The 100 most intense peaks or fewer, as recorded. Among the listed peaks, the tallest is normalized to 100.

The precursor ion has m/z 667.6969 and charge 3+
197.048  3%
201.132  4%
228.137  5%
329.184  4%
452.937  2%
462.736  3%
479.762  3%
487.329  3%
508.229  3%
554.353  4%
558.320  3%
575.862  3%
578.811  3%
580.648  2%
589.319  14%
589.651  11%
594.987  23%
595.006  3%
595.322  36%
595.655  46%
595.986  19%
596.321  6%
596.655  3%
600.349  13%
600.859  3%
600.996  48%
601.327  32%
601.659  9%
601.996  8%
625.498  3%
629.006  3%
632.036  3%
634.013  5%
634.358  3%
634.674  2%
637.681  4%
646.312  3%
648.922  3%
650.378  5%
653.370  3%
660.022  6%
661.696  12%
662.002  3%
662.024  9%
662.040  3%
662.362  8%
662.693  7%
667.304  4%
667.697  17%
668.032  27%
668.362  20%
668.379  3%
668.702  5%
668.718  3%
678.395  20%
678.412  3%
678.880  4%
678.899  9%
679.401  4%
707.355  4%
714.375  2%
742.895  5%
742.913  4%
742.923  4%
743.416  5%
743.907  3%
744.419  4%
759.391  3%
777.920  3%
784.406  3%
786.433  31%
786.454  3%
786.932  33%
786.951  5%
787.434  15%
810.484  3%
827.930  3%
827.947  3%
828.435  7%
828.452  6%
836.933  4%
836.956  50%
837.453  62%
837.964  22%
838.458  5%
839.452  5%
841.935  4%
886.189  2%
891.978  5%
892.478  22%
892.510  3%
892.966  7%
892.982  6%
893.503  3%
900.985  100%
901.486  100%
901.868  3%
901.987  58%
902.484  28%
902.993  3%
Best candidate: TVQTSEGVRPTAASEARLK
Conf.: 0.99
Mass error: +1.9 ppm
Intensity explained: 70%
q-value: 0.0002
Measured neutral mass: 2000.069 Da
Order not shown by the fragments: G7-V8, P10-T11, A12-E15, A16-K19
Labelled peaks: VQ internal 228.137 | b3 329.184 | b9^2+ 479.762 | y4 487.329 | b11^2+ 578.811 | y11^2+ 600.349 | y17^3+ 600.996 | y17^3+ iso1 601.327 | y17^3+ iso2 601.659 | y17^3+ iso3 601.996 | y18^3+ 634.013 | b6 646.312 | prec-H2O^3+ 661.696 | prec-H2O^3+ iso1 662.024 | prec-H2O^3+ iso2 662.362 | prec-H2O^3+ iso3 662.693 | prec^3+ 667.697 | prec^3+ iso1 668.032 | prec^3+ iso2 668.362 | prec^3+ iso3 668.702 | y13^2+ 678.395 | y13^2+ iso1 678.899 | y13^2+ iso2 679.401 | y14^2+ 742.913 | y14^2+ iso1 743.416 | y15-NH3^2+ 777.920 | b16-H2O^2+ 784.406 | y15^2+ 786.433 | y15^2+ iso1 786.932 | y15^2+ iso2 787.434 | y16-H2O^2+ 827.947 | y16-NH3^2+ 828.435 | y8-NH3 828.452 | y16^2+ 836.956 | y16^2+ iso1 837.453 | y17-H2O^2+ 891.978 | y17-NH3^2+ 892.478 | y17-NH3^2+ iso1 892.982 | y17^2+ 900.985 | y17^2+ iso1 901.486 | y17^2+ iso2 901.987 | y17^2+ iso3 902.484

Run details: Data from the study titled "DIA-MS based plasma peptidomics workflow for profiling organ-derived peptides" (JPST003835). Species sampled: Mus musculus. Conditions of this sample: material: liver; extract: endogenous peptide extract. Digestion protocol: none (no protease). The mass spectrometer used for acquisition was timsTOF HT.